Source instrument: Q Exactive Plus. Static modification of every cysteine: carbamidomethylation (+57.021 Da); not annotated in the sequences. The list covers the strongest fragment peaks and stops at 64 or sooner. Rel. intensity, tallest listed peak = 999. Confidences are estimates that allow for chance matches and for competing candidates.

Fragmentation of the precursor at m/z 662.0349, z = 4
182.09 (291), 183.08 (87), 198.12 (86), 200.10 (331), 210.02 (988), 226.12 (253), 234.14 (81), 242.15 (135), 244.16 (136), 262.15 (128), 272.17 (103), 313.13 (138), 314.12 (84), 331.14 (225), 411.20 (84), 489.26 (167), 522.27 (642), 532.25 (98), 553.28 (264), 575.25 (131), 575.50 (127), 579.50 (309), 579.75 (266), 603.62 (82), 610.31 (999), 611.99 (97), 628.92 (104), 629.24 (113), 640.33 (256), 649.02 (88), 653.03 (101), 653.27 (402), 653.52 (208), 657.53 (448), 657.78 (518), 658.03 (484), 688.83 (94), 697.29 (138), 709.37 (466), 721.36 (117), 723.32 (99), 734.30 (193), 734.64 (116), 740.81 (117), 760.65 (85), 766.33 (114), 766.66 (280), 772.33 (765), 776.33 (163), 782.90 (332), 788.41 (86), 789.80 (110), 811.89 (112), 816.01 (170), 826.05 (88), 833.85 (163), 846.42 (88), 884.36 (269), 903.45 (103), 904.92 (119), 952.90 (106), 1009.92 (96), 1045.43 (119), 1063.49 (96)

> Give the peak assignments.
y2 +SR	262.15
y5 +PGH	553.28
y6 +G	610.31
y7 +V	709.37
y8 +H	846.42
y9 +G	903.45
y10 +C	1063.49
y10^2+	532.25
y13^2+ +CQE	740.81
y14^2+ +A	776.33
y15^2+ +D	833.85
y16^2+ +T	884.36
y17^2+ +H	952.90
y18^2+ +N	1009.92
y19^2+ +A	1045.43
y19^3+	697.29
y21^3+ +PQ	772.33
y21^4+	579.50
y22^3+ +M	816.01
b2 +QA	200.10
b3 +M	331.14
b2-18	182.09
b2-17	183.08
b3-18	313.13
b3-17	314.12
b7-18	723.32
p-18^4+	657.53
p-17^4+	657.78
int. PQ-28	198.12
int. PQ	226.12
int. PQAN	411.20
y21^4+ M+1	579.75
p-17^4+ M+1	658.03

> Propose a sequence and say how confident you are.
QAMPQANHTDACQECGHVGPGHSR
Match probability: 0.99
Competing matches: -